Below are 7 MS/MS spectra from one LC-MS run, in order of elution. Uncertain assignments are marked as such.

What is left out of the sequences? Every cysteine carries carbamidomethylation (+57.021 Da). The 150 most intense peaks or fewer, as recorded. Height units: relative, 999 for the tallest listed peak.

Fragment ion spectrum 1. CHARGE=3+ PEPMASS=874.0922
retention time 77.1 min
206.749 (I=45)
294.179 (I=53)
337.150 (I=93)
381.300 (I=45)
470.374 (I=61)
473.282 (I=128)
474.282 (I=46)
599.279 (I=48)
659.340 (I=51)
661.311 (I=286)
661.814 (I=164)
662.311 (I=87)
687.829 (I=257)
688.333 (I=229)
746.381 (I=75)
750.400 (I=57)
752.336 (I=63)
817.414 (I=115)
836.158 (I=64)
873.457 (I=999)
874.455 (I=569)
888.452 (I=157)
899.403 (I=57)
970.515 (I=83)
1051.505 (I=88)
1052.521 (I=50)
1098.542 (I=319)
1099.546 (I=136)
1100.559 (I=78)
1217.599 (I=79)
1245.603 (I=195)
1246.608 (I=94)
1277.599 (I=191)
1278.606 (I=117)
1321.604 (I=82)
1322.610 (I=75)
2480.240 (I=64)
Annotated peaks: y4 473.282; y6 +AD 659.340; y7 +S 746.381; y8 +A 817.414; y9 +A 888.452; y10 +Y 1051.505; y12 +PE 1277.599; y13^2+ +P 687.829; b10 1098.542; b11 +F 1245.603; y4 isotope 474.282; y13^2+ isotope 688.333; b10 isotope 1099.546; b11 isotope 1246.608; y12 isotope 1278.606
Best candidate: LADGRIDELDFPPEYAASADQVAR picked at isotope +1 (confidence 90%)
PTMs: none; Monoisotopic mass: 2618.2613 Da; Share of listed intensity explained: 41%; Residues whose order the peaks leave open: L1-D10, P13-E14, A19-D20, Q21-R24

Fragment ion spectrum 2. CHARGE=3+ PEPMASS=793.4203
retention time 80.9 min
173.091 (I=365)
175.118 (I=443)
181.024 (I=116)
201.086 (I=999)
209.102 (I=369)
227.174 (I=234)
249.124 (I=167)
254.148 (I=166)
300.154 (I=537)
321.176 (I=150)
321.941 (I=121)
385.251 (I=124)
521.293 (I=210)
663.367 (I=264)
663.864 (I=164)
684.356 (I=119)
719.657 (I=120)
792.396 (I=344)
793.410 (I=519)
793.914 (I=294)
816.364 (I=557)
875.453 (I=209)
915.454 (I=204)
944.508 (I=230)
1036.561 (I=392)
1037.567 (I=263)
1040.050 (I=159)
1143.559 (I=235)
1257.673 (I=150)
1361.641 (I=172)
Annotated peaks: y3 +SSK 321.176; y5 +VT 521.293; y6 +Y 684.356; y10 1036.561; b2 +AE 201.086; b3 +V 300.154; a2 173.091; int. PGV 254.148; y10 isotope 1037.567
Best candidate: AEVITGDADLKDLPGVVYVTSSK picked at isotope +1 (confidence 90%)
PTMs: none; Monoisotopic mass: 2376.2424 Da; Share of listed intensity explained: 38%; Residues whose order the peaks leave open: A1-E2, I4-L13, P14-V17, V19-T20, S21-K23

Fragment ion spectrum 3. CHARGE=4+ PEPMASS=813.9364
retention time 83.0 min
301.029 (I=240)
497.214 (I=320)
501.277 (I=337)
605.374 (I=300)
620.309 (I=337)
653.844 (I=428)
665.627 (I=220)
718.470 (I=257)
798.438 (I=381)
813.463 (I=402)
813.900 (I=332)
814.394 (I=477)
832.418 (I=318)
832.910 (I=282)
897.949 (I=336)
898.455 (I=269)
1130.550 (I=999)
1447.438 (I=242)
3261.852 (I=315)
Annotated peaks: y4 501.277; y11^2+ 653.844; y14^2+ +LDE 832.418; y15^2+ +M 897.949; b6 605.374; b7 +L 718.470; y15^2+ isotope 898.455
Best candidate: VALAHLLLSNPDVLMLDEPTNHLDKPTQR picked at isotope +2 (confidence 60%)

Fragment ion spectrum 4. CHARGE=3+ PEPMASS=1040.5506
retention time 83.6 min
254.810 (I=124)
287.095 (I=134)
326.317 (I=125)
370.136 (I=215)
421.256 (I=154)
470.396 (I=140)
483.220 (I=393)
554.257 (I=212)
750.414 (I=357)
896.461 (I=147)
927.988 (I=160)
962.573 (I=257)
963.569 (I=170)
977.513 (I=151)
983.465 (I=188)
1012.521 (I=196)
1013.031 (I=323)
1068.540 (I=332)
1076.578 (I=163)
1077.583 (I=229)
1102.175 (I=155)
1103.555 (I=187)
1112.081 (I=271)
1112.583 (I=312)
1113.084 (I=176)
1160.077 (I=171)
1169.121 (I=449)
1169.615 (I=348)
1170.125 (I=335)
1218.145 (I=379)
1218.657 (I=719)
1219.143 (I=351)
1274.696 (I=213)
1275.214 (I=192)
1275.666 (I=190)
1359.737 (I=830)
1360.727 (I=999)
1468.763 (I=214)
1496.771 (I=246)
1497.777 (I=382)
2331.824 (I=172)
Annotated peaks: y3 +FVR 421.256; y6 +TVE 750.414; y8 +IV 962.573; y9 +D 1077.583; y12 +PAN[+0.9840] 1360.727; y13 +H 1497.777; y16^2+ +KND 927.988; y18^2+ +GL 1013.031; y21^2+ +LAQ 1169.121; y22^2+ +V 1218.657; y23^2+ +I 1275.214; y19-17^2+ 1068.540; y20-18^2+ 1103.555; b6-17 554.257; y8 isotope 963.569; y21^2+ isotope 1169.615; y21^2+ 2nd isotope 1170.125
Best candidate: AINGNTIVLAQGLKNDHPAN[+0.9840]DIVTVEFVR (confidence 40%); AINGNTIVLAQGLKN[+0.9840]DHPANDIVTVEFVR (confidence 35%); AIN[+0.9840]GNTIVLAQGLKNDHPANDIVTVEFVR (confidence 5%)
These differ only in where the modification sits.

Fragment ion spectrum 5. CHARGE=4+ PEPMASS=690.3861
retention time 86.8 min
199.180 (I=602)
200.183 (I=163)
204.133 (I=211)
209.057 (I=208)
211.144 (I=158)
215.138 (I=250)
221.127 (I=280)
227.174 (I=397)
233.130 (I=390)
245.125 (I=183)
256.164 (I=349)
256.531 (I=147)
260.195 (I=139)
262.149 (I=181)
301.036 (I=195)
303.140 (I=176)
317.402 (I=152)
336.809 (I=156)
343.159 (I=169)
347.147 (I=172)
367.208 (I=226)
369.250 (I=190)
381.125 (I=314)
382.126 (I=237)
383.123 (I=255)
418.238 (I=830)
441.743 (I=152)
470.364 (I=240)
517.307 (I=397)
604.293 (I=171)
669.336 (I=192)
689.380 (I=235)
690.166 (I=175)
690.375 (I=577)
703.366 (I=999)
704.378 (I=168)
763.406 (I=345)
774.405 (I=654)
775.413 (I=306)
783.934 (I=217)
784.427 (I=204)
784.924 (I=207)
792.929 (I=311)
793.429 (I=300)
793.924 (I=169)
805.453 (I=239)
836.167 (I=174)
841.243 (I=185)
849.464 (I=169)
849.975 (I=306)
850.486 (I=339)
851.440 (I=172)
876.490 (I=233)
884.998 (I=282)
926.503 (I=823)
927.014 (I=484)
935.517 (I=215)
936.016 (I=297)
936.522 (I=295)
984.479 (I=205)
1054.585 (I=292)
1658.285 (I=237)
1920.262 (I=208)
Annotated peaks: y2 +SR 262.149; y4 +GV 418.238; y5 +V 517.307; y7 +GE 703.366; y8 +A 774.405; b3 +ALA 256.164; b4 +L 369.250; b8 876.490; b14^2+ 792.929; b15^2+ +I 849.464; b16^2+ +A 884.998; b17^2+ +T 935.517; y2-17 245.125; b14-18^2+ 783.934; b17-18^2+ 926.503; int. LL-28 199.180; int. TI 215.138; int. LL 227.174; int. GEVG 343.159; int. LL-28 isotope 200.183; y8 isotope 775.413; b14^2+ isotope 793.429; b14^2+ 2nd isotope 793.924; b17^2+ isotope 936.016; b17^2+ 2nd isotope 936.522
Best candidate: ALALLHQEPARPWTIATLAGEVGVSR picked at isotope +2 (confidence 90%)
PTMs: none; Monoisotopic mass: 2755.5133 Da; Share of listed intensity explained: 50%; Residues whose order the peaks leave open: A1-A3, L5-E8, P9-T14, G20-E21, G23-V24, S25-R26

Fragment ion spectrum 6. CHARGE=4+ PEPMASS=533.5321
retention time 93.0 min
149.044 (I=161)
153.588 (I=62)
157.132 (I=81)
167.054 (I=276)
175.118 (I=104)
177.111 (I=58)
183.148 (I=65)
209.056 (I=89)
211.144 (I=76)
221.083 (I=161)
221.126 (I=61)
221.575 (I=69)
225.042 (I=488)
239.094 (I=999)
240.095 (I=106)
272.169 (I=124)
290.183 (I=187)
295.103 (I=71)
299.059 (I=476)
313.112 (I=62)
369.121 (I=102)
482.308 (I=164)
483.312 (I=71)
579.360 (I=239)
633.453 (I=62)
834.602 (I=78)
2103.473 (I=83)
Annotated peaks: y1 +R 175.118; y2 +P 272.169; y4 +PI 482.308; y5 +P 579.360; y5^2+ 290.183; y4 isotope 483.312
Best candidate: KMAVSAFYYTFLEPPIPR picked at isotope +1 (confidence 60%)

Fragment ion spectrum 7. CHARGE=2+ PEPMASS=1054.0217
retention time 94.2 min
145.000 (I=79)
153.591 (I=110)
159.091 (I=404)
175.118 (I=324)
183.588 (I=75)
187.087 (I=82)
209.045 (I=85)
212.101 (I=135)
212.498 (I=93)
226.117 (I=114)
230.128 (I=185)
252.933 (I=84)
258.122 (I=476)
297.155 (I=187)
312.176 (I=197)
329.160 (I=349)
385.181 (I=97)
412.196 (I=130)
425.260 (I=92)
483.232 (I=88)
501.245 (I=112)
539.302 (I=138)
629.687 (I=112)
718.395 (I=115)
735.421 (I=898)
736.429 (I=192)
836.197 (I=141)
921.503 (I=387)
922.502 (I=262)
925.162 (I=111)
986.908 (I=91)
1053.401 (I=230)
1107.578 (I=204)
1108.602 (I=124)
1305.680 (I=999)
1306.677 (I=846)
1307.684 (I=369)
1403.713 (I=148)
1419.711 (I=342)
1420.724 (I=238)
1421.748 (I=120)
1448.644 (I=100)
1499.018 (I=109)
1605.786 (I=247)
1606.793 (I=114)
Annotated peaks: y1 +R 175.118; y2 +H 312.176; y3 +I 425.260; y4 +N 539.302; y6 +PV 735.421; y7 +W 921.503; y8 +W 1107.578; y10 +PT 1305.680; y11 +N 1419.711; y12 +W 1605.786; b2 +AW 258.122; b3 +A 329.160; b5 +AT 501.245; y6-17 718.395; b5-18 483.232; a2 230.128; int. NP 212.101; Imm-W 159.091; y6 isotope 736.429; y7 isotope 922.502; y10 isotope 1306.677; y10 2nd isotope 1307.684; y11 isotope 1420.724; y12 isotope 1606.793
Best candidate: AWAATWNPTWWPVNIHR picked at isotope +1 (confidence 98%)
PTMs: none; Monoisotopic mass: 2105.0384 Da; Share of listed intensity explained: 76%; Residues whose order the peaks leave open: A1-W2, A4-T5, P8-T9, P12-V13

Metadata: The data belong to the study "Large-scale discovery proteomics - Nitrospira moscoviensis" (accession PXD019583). The sample originates from Nitrospira moscoviensis. The sample: run type: fraction series; strain: M-1; genome: NZ_CP011801.1; material: cells; medium: NOB mineral salts medium with nitrite; setting: membrane bioreactor, steady state; extract: soluble protein fraction, high pH reversed-phase fractionated; fraction: high pH fraction 8. Proteins were subjected to digestion with trypsin. Instrument for these spectra: Q Exactive.